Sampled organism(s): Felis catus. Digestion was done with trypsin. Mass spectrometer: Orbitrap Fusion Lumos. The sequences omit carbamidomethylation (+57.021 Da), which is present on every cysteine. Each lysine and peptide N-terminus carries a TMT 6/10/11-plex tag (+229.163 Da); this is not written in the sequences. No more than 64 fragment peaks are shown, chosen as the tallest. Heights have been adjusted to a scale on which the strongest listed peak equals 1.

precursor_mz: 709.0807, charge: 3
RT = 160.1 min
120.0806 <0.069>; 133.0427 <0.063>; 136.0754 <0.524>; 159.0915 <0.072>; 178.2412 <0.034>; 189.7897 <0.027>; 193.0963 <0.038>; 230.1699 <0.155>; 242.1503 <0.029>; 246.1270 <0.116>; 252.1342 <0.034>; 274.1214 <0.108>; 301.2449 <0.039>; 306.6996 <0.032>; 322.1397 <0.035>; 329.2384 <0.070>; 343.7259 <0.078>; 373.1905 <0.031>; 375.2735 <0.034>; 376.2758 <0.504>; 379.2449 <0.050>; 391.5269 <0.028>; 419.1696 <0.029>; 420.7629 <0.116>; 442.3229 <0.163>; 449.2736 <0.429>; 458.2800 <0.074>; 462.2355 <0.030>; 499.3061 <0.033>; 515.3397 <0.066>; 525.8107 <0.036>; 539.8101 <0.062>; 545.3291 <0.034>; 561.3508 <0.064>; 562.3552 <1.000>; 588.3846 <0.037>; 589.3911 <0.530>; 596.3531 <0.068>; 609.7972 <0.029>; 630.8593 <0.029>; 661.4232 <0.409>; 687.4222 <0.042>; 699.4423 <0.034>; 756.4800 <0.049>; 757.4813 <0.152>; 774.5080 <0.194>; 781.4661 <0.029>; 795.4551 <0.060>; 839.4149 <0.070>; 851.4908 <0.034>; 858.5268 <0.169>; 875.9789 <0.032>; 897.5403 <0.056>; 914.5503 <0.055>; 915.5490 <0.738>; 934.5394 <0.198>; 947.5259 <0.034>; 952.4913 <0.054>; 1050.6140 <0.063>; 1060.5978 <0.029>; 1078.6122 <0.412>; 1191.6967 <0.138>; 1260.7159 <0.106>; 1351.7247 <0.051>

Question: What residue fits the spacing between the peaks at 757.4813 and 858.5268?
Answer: Taking the difference yields 101.0455, in agreement with threonine (T), residue mass 101.0477.

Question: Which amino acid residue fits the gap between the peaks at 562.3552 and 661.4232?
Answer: Observed 99.0680, residue mass 99.0684, matched to valine (V).

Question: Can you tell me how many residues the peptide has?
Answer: The peptide is 14 residues long.

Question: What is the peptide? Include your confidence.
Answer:
1. VLFPATGYLCLVWK [confident, 99%]

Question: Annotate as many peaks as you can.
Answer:
mz,ion
376.2758,y1
562.3552,y2
661.4232,y3
774.5080,y4
934.5394,y5
329.2384,b1
442.3229,b2
589.3911,b3
757.4813,b5
858.5268,b6
915.5490,b7
1078.6122,b8
1191.6967,b9
1351.7247,b10
545.3291,y2-NH3
379.2449,y4-NH3++
897.5403,b7-H2O
1060.5978,b8-H2O
301.2449,a1
1050.6140,a8
246.1270,internal LC-CO
274.1214,internal LC
322.1397,internal TGY
373.1905,internal CLV
120.0806,immonium F
133.0427,immonium C(cam)
136.0754,immonium Y
159.0915,immonium W
230.1699,tag ion

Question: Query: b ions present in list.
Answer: b1, b2, b3, b5, b6, b7, b8, b9 and b10.

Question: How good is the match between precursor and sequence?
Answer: Referenced to the computed m/z of 709.0810, the error is -0.4 ppm.

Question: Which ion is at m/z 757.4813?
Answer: Assignment for m/z 757.4813: b5, i.e. the first 5 residues (VLFPA), charge 1+.